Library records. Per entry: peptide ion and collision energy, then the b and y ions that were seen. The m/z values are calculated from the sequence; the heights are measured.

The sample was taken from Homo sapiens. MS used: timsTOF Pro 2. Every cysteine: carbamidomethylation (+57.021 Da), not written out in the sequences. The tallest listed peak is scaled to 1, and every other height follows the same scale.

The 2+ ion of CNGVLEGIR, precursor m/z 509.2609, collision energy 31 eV
(431.1707 0.561) <b4>
(474.2671 0.637) <y4>
(587.3511 0.758) <y5>
(686.4196 0.714) <y6>
(743.4410 0.517) <y7>
(857.4839 1.000) <y8>

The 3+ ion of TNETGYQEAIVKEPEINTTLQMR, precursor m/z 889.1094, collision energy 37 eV
(345.1405 0.580) <b3>
(434.2180 0.619) <y3>
(446.1881 0.683) <b4>
(503.2096 0.540) <b5>
(547.3021 0.683) <y4>
(601.8135 0.500) <y10²⁺>
(666.2729 0.333) <b6>
(667.8329 0.278) <b12²⁺>
(730.3823 0.929) <y12²⁺>
(732.3542 0.524) <b13²⁺>
(749.3975 0.444) <y6>
(779.9165 0.770) <y13²⁺>
(794.3315 0.421) <b7>
(836.4586 0.444) <y14²⁺>
(863.4404 0.548) <y7>
(871.9771 0.405) <y15²⁺>
(901.9440 0.833) <b16²⁺>
(923.3741 0.182) <b8>
(936.4984 0.619) <y16²⁺>
(976.5244 0.373) <y8>
(1000.5277 1.000) <y17²⁺>
(1082.0593 0.563) <y18²⁺>
(1107.4952 0.421) <b10>
(1110.5701 0.405) <y19²⁺>
(1161.0939 0.810) <y20²⁺>
(1202.6198 0.524) <y10>
(1206.5637 0.365) <b11>
(1225.6152 0.730) <y21²⁺>
(1331.6624 0.389) <y11>

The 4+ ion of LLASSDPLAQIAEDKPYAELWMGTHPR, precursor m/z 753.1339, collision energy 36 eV
(227.1754 0.236) <b2>
(298.2125 0.436) <b3>
(499.2555 0.515) <y8²⁺>
(567.2997 0.352) <y5>
(587.3035 0.364) <b6>
(684.3563 0.297) <b7>
(698.3403 1.000) <y6>
(729.3533 0.570) <y12²⁺>
(868.4775 0.297) <b9>
(884.4196 0.333) <y7>
(915.4356 0.552) <y15²⁺>
(950.9542 0.679) <y16²⁺>
(996.5360 0.461) <b10>
(997.5037 0.242) <y8>
(1007.0124 0.509) <b19²⁺>
(1007.4962 0.527) <y17²⁺>
(1071.5255 0.491) <y18²⁺>
(1107.0441 0.527) <y19²⁺>
(1109.6201 0.424) <b11>
(1163.5861 0.400) <y20²⁺>
(1197.5834 0.224) <y10>
(1212.1124 0.673) <y21²⁺>
(1269.6260 0.661) <y22²⁺>
(1360.6467 0.260) <y11>
(1448.7185 0.055) <y26²⁺>
(1457.6995 0.236) <y12>

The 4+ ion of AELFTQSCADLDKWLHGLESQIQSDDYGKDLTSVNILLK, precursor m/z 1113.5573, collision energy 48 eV
(562.2872 0.414) <b5>
(690.3457 0.595) <b6>
(732.4271 1.000) <y13²⁺>
(1000.6401 0.721) <y9>
(1108.0281 0.541) <b19²⁺>
(1119.0867 0.198) <y20²⁺>
(1215.5734 0.685) <b21²⁺>
(1351.5835 0.414) <b12>
(1668.7775 0.081) <b29²⁺>